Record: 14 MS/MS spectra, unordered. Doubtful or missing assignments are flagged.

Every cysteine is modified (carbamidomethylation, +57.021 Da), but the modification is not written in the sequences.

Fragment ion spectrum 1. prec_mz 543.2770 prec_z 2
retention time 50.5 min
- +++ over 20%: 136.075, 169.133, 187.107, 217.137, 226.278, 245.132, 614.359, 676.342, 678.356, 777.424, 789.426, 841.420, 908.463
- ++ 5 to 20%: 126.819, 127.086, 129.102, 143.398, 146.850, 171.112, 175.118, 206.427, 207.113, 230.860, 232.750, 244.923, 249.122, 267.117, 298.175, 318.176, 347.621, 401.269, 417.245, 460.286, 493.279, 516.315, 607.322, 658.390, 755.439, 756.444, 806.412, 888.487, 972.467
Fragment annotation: 175.118 is y1 +R; 460.286 is y4 +TAI; 607.322 is y5 +M[Oxidation]; 678.356 is y6 +A; 841.420 is y7 +Y; 972.467 is y8 +M; 245.132 is b2 +IM; 614.359 is y6-64; 777.424 is y7-64; 908.463 is y8-64; 217.137 is a2; 136.075 is imm Y
Rank 1: IMYAM[Oxidation]TAIR
Est. probability: 99%
Intensity explained: 43%

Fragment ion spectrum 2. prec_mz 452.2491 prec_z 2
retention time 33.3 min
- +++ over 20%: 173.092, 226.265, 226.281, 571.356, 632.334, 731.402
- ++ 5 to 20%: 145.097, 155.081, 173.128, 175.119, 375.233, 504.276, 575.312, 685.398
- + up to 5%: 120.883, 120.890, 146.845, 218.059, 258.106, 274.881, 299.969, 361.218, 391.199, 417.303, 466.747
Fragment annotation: 175.119 is y1 +R; 375.233 is y3 +LS; 504.276 is y4 +E; 575.312 is y5 +A; 632.334 is y6 +G; 731.402 is y7 +V; 173.092 is b2 +AT; 155.081 is b2-18; 145.097 is a2; 258.106 is int(GAE)
Rank 1: ATVGAELSR
Est. probability: 99%
Intensity explained: 56%
Organism: Chlamydomonas reinhardtii

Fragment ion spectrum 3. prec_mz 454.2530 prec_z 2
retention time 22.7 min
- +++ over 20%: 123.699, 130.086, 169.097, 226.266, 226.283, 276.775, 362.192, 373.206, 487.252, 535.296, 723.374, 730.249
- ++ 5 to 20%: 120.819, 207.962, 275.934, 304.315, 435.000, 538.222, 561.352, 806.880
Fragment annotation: 373.206 is y3 +PEK; 487.252 is y4 +N; 723.374 is y6 +HV; 362.192 is y6(2+); 535.296 is b5; 130.086 is y1-17
Rank 1: ALHVNPEK
Est. probability: 90%
Intensity explained: 30%
Organism: Chlamydomonas reinhardtii

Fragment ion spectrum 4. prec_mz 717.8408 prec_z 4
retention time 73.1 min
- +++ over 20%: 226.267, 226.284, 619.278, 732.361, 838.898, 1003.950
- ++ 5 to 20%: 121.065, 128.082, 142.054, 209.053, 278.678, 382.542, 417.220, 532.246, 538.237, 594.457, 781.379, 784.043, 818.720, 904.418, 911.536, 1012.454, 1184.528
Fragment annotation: 417.220 is y3 +QNR; 532.246 is y4 +D; 619.278 is y5 +S; 732.361 is y6 +I; 781.379 is b14(2+); 838.898 is b15(2+) +D; 904.418 is b16(2+) +M; 1012.454 is b18(2+) +ES; 538.237 is b5-18; 1003.950 is b18-17(2+)
Rank 1: VAM[Oxidation]THPLAVTHCNIDMESLISDQNR
Est. probability: 85%
Intensity explained: 47%
Organism: Chlamydomonas reinhardtii

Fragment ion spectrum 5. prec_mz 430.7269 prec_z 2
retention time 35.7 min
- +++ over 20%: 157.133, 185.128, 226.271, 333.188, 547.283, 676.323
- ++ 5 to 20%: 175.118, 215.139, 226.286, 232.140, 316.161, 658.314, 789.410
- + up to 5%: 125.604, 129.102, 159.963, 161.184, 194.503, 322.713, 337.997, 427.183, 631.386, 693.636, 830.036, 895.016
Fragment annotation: 175.118 is y1 +R; 232.140 is y2 +G; 333.188 is y3 +T; 547.283 is y5 +DV; 676.323 is y6 +E; 789.410 is y7 +L; 185.128 is b2 +AL; 316.161 is y3-17; 658.314 is y6-18; 157.133 is a2
Rank 1: ALEDVTGR
Est. probability: 99%
Intensity explained: 78%

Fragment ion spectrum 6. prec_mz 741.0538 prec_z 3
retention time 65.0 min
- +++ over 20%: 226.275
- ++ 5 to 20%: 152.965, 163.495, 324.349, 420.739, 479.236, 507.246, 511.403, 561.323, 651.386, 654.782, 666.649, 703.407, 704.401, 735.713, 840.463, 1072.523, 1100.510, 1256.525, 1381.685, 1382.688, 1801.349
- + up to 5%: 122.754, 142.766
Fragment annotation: 703.407 is y7; 840.463 is y8 +H; 420.739 is y8(2+); 561.323 is y11(2+) +PLA; 507.246 is b10(2+); 1100.510 is b11 +S; 1381.685 is b14 +PLA; 1072.523 is a11
Rank 1: RLDSLPCGGGSPLAHGLSTAVR
Est. probability: 60%

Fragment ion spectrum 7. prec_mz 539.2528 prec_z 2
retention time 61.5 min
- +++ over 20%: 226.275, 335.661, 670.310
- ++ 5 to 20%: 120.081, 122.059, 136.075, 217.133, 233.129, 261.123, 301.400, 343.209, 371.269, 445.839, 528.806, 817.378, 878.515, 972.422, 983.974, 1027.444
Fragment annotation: 343.209 is y3 +PAR; 670.310 is y6 +PDD; 335.661 is y6(2+); 817.378 is y7 +F; 261.123 is b2 +YP; 233.129 is a2; 120.081 is imm F; 136.075 is imm Y
Rank 1: YPFPDDPAR
Est. probability: 90%
Intensity explained: 42%
Organism: Chlamydomonas reinhardtii

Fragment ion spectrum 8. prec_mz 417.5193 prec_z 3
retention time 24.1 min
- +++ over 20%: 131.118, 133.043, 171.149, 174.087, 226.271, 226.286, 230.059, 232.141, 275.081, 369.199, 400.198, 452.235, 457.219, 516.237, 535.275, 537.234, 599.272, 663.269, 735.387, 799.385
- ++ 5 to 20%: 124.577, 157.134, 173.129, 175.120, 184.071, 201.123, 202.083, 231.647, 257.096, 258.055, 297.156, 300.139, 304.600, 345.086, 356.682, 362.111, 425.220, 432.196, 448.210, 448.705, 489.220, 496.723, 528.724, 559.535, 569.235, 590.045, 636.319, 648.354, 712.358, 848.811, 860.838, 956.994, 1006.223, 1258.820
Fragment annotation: 175.120 is y1 +R; 232.141 is y2 +G; 369.199 is y3 +H; 516.237 is y4 +M[Oxidation]; 663.269 is y5 +M[Oxidation]; 432.196 is y7(2+) +SL; 489.220 is y8(2+) +N; 569.235 is y9(2+) +C; 452.235 is y4-64; 599.272 is y5-64; 712.358 is y6-64; 799.385 is y7-64; 400.198 is y7-64(2+); 457.219 is y8-64(2+); 537.234 is y9-64(2+); 133.043 is imm C(cam)
Rank 1: LCNSLM[Oxidation]M[Oxidation]HGR
Est. probability: 90%
Intensity explained: 38%
Organism: Chlamydomonas reinhardtii

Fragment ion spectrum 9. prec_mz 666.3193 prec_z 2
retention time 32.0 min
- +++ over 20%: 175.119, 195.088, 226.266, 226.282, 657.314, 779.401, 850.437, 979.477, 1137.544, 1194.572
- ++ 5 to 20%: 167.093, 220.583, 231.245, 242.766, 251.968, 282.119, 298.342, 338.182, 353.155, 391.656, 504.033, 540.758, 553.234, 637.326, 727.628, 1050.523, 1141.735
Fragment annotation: 175.119 is y1 +R; 637.326 is y5; 779.401 is y7 +AA; 850.437 is y8 +A; 979.477 is y9 +E; 1050.523 is y10 +A; 1137.544 is y11 +S; 1194.572 is y12 +G; 195.088 is b2 +HG; 282.119 is b3 +S; 353.155 is b4 +A; 553.234 is b6 +EA; 167.093 is a2; 657.314 is parent-18(2+)
Rank 1: HGSAEAAAAVYER
Est. probability: 99%
Intensity explained: 63%
Organism: Chlamydomonas reinhardtii

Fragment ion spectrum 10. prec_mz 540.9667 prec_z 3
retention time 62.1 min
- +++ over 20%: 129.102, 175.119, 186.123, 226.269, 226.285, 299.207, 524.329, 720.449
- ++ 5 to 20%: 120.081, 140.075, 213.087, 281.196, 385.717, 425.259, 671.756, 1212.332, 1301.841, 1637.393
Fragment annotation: 175.119 is y1 +R; 425.259 is y3 +LH; 524.329 is y4 +V; 720.449 is y6 +PV; 186.123 is b2 +GK; 299.207 is b3 +L; 281.196 is b3-18; 213.087 is int(PD); 120.081 is imm F
Rank 1: GKLPDFNEPVVLHR
Est. probability: 90%
Intensity explained: 47%

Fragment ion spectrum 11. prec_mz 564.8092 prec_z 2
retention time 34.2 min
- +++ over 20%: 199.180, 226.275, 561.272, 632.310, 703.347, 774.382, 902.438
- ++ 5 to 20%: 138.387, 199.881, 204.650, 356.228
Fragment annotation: 561.272 is y7; 632.310 is y8 +A; 703.347 is y9 +A; 774.382 is y10 +A; 902.438 is y12 +GA; 199.180 is a2
Rank 1: LLGAAAAGGGGASR
Est. probability: 90%
Intensity explained: 58%
Organism: Chlamydomonas reinhardtii

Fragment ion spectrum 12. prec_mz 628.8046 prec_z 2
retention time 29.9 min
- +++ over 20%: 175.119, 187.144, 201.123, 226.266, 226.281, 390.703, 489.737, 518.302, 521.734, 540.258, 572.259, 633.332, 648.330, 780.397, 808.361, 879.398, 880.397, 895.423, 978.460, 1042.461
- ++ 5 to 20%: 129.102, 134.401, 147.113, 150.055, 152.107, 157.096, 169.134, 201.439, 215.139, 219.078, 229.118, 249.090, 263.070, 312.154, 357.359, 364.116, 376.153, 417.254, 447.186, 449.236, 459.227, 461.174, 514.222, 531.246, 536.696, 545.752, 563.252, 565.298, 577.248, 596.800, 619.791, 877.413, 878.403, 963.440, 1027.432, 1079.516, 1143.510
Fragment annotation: 175.119 is y1 +R; 417.254 is y3 +NK; 518.302 is y4 +T; 633.332 is y5 +D; 780.397 is y6 +F; 390.703 is y6(2+); 895.423 is y7 +D; 1042.461 is y8 +M[Oxidation]; 521.734 is y8(2+); 1143.510 is y9 +T; 572.259 is y9(2+); 215.139 is b2 +LT; 877.413 is y7-18; 878.403 is y7-17; 978.460 is y8-64; 489.737 is y8-64(2+); 1079.516 is y9-64; 540.258 is y9-64(2+); 563.252 is y9-18(2+); 187.144 is a2; 596.800 is parent-64(2+); 619.791 is parent-18(2+); 249.090 is int(TM[Oxidation]); 263.070 is int(M[Oxidation]D); 364.116 is int(TM[Oxidation]D)
Rank 1: LTM[Oxidation]DFDTNKR
Est. probability: 90%
Intensity explained: 60%
Organism: Chlamydomonas reinhardtii

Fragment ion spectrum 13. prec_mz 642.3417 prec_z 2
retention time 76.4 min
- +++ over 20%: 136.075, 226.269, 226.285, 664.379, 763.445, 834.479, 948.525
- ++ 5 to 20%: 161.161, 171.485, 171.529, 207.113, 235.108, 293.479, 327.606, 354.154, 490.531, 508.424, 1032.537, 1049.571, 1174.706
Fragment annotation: 664.379 is y6; 763.445 is y7 +V; 834.479 is y8 +A; 948.525 is y9 +N; 1049.571 is y10 +T; 235.108 is b2 +YA; 1032.537 is y10-17; 207.113 is a2; 136.075 is imm Y
Rank 1: YATNAVSAALFR
Est. probability: 90%
Intensity explained: 49%
Organism: Chlamydomonas reinhardtii

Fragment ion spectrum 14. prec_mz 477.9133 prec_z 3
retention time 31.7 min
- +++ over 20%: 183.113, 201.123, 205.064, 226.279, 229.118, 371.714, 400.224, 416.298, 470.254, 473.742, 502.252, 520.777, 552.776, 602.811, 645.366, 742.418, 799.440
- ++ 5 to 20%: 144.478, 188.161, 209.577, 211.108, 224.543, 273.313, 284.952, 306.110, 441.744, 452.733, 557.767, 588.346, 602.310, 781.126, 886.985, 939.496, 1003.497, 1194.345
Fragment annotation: 416.298 is y3 +LRK; 588.346 is y5 +GD; 645.366 is y6 +G; 742.418 is y7 +P; 371.714 is y7(2+); 799.440 is y8 +G; 400.224 is y8(2+); 473.742 is y9(2+) +M[Oxidation]; 1003.497 is y10 +G; 502.252 is y10(2+); 552.776 is y11(2+) +T; 602.310 is y12(2+) +V; 229.118 is b2 +EV; 441.744 is y9-64(2+); 939.496 is y10-64; 470.254 is y10-64(2+); 520.777 is y11-64(2+); 211.108 is b2-18; 201.123 is a2; 205.064 is int(GM[Oxidation]); 306.110 is int(TGM[Oxidation])
Rank 1: EVVTGM[Oxidation]GPGGDLRK
Est. probability: 99%
Intensity explained: 71%
Organism: Chlamydomonas reinhardtii

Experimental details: The study covers Synechocystis sp. PCC 6803 and Chlamydomonas reinhardtii. Digitonin lysis, anti-VIPP1 (Protein A Dynabeads) or anti-FLAG M2 immunoprecipitation, SDS-PAGE, in-gel reduction, alkylation and trypsin digestion; nano-LC C18 with Orbitrap Exploris 480 FAIMS DDA or Orbitrap Astral DIA. The sample: extract: co-immunoprecipitation eluate, in-gel trypsin digest. Digestion of the proteins employed trypsin. Which fragmentation method? HCD.